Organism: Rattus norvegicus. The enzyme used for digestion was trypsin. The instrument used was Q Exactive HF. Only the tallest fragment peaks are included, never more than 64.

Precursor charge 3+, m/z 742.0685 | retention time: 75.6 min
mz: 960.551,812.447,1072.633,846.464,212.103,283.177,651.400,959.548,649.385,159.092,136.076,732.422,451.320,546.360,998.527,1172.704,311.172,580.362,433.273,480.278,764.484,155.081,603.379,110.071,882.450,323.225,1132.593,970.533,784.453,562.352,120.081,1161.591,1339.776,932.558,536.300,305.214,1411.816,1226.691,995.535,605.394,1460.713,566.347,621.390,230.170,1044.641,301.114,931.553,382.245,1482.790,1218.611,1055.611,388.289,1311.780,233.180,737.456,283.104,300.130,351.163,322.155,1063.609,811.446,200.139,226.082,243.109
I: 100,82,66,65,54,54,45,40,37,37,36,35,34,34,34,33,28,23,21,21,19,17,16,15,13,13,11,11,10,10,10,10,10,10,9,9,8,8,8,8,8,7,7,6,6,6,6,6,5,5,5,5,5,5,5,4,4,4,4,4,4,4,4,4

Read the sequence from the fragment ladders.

The precursor, m/z 742.0685 with charge state 3+, has neutral mass 2223.184 Da.

Series: y; read from: C-terminus; start: water plus a proton (19.018):
y1 451.320: +432.302 = K(+304.21)
y2 580.362: +129.042 = E
y3 651.400: +71.038 = A
y4 764.484: +113.084 = L/I
y 1063.609: +299.125 = a gap (residues unknown)
Mass difference, last y ion to MH+: 1160.58 = a gap (residues unknown)

The b series is read from the N-terminus and starts from a proton (1.007):
b 536.300: +535.293 = tentatively A + C(+57.02), after taking off the terminal +304.21, order unknown
b 649.385: +113.085 = L/I
b 812.447: +163.062 = Y
b 998.527: +186.080 = W
b 1161.591: +163.064 = Y
b 1218.611: +57.020 = G
b 1460.713: +242.102 = tentatively N + Q, order unknown

Reading, N- to C-terminus: <gap 535.293>LYWYG<gap 242.102>LAEK(tmtpro) (unresolved stretches are given as masses). Each L may be isoleucine.

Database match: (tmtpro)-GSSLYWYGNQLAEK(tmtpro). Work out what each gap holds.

(tmtpro)-GSS weighs 535.293, for the gap of 535.293.
NQ weighs 242.102, for the gap of 242.102.
Whole peptide: calculated 2223.182 Da, measured 2223.184.

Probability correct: 99%
Assigned peaks: 812.447 = b5, 651.400 = y3, 649.385 = b4, 159.092 = immonium W, 136.076 = immonium Y, 451.320 = y1, 998.527 = b6, 580.362 = y2, 764.484 = y4, 970.533 = a6, 784.453 = a5, 562.352 = y2-H2O, 1161.591 = b7, 536.300 = b3, 305.214 = intact tag, 1460.713 = b10, 621.390 = a4, 1218.611 = b8, 300.130 = int GNQ, 1063.609 = y7